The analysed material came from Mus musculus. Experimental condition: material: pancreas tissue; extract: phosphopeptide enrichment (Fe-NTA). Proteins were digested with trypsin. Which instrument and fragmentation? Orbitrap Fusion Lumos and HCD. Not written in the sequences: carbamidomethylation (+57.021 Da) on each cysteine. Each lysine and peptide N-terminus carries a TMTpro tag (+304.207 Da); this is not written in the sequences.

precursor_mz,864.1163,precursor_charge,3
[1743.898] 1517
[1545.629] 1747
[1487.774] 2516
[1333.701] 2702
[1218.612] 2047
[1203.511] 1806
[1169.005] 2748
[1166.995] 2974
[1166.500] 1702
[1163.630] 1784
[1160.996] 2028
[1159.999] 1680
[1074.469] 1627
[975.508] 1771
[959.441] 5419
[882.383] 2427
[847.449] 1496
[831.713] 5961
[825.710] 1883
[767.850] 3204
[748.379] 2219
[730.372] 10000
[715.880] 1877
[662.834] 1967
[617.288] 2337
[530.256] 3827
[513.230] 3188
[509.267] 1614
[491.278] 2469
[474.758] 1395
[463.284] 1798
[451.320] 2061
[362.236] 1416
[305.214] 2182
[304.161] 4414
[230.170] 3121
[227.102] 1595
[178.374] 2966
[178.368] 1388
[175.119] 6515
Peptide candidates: {"GEP[+15.9949]GSVGAQGPP[+15.9949]GPSGEEGKR": 0.70}
Observed mass: 2589.327 Da
Interpreted peaks: 730.372 b(5)-H2O | 175.119 y(1) | 1333.701 y(10) | 1487.774 y(12) | 491.278 b(2) | 748.379 b(5) | 305.214 intact tag | 715.880 y(11)++ | 463.284 a(2) | 1163.630 y(8) | 975.508 b(8) | 1743.898 y(15) | 847.449 b(6) | 362.236 b(1)